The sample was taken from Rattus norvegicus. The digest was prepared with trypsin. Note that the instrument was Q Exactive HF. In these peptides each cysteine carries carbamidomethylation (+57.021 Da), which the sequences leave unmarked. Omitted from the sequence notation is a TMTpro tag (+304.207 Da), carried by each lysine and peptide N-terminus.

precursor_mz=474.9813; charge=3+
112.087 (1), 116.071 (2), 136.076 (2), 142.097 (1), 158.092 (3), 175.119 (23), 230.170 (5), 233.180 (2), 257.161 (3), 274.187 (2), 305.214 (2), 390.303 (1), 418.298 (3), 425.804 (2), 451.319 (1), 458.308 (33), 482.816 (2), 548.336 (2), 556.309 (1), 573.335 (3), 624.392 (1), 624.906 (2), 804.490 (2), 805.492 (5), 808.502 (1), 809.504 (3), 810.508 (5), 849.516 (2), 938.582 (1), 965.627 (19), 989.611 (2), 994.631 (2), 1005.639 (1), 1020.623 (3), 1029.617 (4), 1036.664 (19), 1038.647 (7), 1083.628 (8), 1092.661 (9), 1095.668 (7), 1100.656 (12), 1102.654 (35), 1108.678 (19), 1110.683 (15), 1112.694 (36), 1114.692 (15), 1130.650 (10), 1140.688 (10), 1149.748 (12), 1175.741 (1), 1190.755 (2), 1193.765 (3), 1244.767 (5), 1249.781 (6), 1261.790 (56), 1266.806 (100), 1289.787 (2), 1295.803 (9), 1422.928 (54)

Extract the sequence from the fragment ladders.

The precursor m/z of 474.9813 at charge 3+ translates to a neutral mass of 1421.922 Da.

y ladder, starting at 19.018 for water plus a proton, read from the C-terminus:
y1 175.119: +156.101 = R
y2 274.187: +99.068 = V
y4 458.308: +184.121 = maybe A + L/I; order not shown
y5 573.335: +115.027 = D
y6 1005.639: +432.304 = K(+304.21)
End of the y ladder to MH+: 417.29 = L/I with the terminal +304.21

Series: b; read from: N-terminus; start: a proton (1.007):
b1 418.298: +417.291 = L/I with the terminal +304.21
b3 965.627: +547.329 = maybe D + K(+304.21); order not shown
b4 1036.664: +71.037 = A
b5 1149.748: +113.084 = L/I
The gap from the last b ion to the whole peptide (MH+, less water) is 255.17, which corresponds to maybe R + V; order not shown

We match the spectrum to LKDALVR, calculated mass 1421.922 Da. The masses do not tell L from I, so that choice is not read from the ladders.

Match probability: 99%
Assignments:
112.087  immonium R-17
158.092  y1-17
175.119  y1
257.161  y2-17
274.187  y2
305.214  whole tag
390.303  a1
418.298  b1
425.804  b2^2+
458.308  y4
556.309  y5-17
573.335  y5
624.906  b6^2+
965.627  b3
1005.639  y6
1036.664  b4
1149.748  b5
1422.928  precursor